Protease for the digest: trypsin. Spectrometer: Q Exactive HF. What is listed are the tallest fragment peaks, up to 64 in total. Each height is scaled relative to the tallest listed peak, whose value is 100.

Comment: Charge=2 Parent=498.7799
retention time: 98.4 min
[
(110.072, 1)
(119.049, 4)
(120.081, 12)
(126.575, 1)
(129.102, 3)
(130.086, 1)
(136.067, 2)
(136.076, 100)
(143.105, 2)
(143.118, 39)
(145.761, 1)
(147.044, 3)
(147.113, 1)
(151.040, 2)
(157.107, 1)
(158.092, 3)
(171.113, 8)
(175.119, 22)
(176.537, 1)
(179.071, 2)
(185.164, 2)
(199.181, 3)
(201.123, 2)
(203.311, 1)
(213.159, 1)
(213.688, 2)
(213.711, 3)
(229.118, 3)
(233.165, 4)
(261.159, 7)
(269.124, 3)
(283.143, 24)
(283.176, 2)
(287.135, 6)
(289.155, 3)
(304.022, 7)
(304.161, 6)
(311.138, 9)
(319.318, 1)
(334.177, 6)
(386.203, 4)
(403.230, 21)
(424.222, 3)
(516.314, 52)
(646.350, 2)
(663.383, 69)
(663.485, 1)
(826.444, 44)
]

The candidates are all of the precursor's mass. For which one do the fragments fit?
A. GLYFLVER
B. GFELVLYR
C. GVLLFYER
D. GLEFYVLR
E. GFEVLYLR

GLYFLVER, candidate A. b and y ions with a match: 8 for A, 1 for B, 2 for C, 3 for D and 1 for E.

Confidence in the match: firm
Marked peaks: 136.076 -> Y immonium | 663.383 -> y5+ | 516.314 -> y4+ | 826.444 -> y6+ | 143.118 -> a2+ | 283.143 -> internal YF-CO | 175.119 -> y1+ | 403.230 -> y3+ | 120.081 -> F immonium | 311.138 -> internal YF | 171.113 -> b2+ | 261.159 -> internal FL | 304.161 -> y2+ | 287.135 -> y2-NH3+ | 334.177 -> b3+ | 233.165 -> internal FL-CO | 386.203 -> y3-NH3+ | 158.092 -> y1-NH3+ | 424.222 -> internal LYF | 229.118 -> internal VE | 185.164 -> internal LV-CO | 646.350 -> y5-NH3+ | 201.123 -> internal VE-CO | 213.159 -> internal LV | 157.107 -> y1-H2O+